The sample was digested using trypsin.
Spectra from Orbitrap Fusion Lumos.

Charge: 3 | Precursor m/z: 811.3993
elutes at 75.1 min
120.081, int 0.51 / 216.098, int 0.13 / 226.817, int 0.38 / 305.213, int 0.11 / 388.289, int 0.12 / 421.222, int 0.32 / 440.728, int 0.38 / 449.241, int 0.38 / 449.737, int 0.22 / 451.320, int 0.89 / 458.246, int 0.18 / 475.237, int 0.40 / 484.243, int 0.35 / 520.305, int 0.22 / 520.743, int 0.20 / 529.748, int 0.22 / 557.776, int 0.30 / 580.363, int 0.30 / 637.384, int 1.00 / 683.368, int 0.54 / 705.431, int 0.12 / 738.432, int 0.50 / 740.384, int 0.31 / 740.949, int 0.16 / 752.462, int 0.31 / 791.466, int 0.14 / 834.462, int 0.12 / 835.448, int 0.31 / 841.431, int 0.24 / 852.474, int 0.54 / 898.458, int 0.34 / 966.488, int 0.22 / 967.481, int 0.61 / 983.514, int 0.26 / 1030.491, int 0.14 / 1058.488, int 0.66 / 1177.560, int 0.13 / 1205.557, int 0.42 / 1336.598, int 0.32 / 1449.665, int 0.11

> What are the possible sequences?
(tmtpro)-NTYGTGC(cam)FMLMNTGEK(tmtpro) (confidence 0.99)

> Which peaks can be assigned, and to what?
Imm-F	120.08
int NT	216.10
intact tag	305.21
y1	451.32
b2	520.31
y2	580.36
y3	637.38
b3	683.37
y4	738.43
b4	740.38
y5-H2O	834.46
y5-NH3	835.45
b5	841.43
y5	852.47
b6	898.46
y6-NH3	966.49
y6	983.51
a7	1030.49
b7	1058.49
a8	1177.56
b8	1205.56
b9	1336.60

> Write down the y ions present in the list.
y1, y2, y3, y4, y5 and y6.